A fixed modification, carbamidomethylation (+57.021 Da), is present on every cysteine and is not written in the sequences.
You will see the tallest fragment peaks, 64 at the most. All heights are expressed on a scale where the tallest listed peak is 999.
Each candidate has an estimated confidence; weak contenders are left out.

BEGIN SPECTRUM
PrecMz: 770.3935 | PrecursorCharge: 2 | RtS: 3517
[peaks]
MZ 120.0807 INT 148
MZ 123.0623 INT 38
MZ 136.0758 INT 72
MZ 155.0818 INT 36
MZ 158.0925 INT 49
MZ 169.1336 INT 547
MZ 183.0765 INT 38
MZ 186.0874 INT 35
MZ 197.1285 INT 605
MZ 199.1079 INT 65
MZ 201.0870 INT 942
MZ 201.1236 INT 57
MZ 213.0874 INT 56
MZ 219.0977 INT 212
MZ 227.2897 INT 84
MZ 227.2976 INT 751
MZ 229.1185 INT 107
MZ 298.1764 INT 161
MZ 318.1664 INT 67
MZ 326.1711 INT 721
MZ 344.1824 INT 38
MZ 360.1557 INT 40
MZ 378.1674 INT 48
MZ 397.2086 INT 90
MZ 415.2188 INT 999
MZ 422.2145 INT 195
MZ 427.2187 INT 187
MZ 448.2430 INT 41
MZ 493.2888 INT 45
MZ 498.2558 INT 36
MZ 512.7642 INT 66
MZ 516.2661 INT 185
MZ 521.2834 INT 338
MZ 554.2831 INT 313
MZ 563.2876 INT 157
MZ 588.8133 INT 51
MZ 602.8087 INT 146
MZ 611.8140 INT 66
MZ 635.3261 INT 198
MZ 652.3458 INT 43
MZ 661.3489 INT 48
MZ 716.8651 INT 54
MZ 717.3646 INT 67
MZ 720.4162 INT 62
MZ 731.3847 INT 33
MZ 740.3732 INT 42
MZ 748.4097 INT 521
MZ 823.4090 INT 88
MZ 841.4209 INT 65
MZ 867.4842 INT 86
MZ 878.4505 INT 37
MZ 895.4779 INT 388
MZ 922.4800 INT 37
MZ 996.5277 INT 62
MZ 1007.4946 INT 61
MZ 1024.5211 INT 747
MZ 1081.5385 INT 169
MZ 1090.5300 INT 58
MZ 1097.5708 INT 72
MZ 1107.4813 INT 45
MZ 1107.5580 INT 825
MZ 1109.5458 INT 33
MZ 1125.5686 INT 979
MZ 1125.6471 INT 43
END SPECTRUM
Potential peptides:
- NAVHVNLFETPVEA (0.99)
PTMs: none | Molecular formula: C69H106N18O22 | Bonds covered: 10 of 13 | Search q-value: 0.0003 | Protein match: Lactadherin (MFGE8, Q08431) | Specificity: one end was not made by the enzyme | Stretches of unproven order: N1-A2, V3-H4, E13-A14
Fragment ions:
m/z 219.10: y2+
m/z 318.17: y3+
m/z 415.22: y4+
m/z 516.27: y5+
m/z 186.09: b2+
m/z 422.21: b4+
m/z 521.28: b5+
m/z 635.33: b6+
m/z 748.41: b7+
m/z 895.48: b8+
m/z 448.24: b8++
m/z 1024.52: b9+
m/z 512.76: b9++
m/z 1125.57: b10+
m/z 563.29: b10++
m/z 611.81: b11++
m/z 661.35: b12++
m/z 201.09: y2-H2O+
m/z 397.21: y4-H2O+
m/z 498.26: y5-H2O+
m/z 731.38: b7-NH3+
m/z 878.45: b8-NH3+
m/z 1007.49: b9-NH3+
m/z 1107.56: b10-H2O+
m/z 554.28: b10-H2O++
m/z 602.81: b11-H2O++
m/z 652.35: b12-H2O++
m/z 716.87: b13-H2O++
m/z 158.09: a2+
m/z 493.29: a5+
m/z 720.42: a7+
m/z 867.48: a8+
m/z 996.53: a9+
m/z 1097.57: a10+
m/z 169.13: internal PV-CO
m/z 197.13: internal PV
m/z 199.11: internal TP
m/z 201.12: internal VE-CO
m/z 229.12: internal VE
m/z 298.18: internal TPV
m/z 326.17: internal PVE
m/z 360.16: internal FET-H2O
m/z 378.17: internal FET
m/z 427.22: internal ETPV
m/z 120.08: immonium F
m/z 717.36: b13-H2O++ iso1

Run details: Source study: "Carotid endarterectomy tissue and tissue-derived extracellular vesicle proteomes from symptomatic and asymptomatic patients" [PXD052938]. The sample derives from Homo sapiens. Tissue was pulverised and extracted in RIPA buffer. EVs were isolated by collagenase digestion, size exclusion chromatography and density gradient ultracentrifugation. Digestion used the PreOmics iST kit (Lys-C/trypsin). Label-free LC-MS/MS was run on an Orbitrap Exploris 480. Protease for the digest: trypsin. Acquired on Orbitrap Exploris 480 with HCD.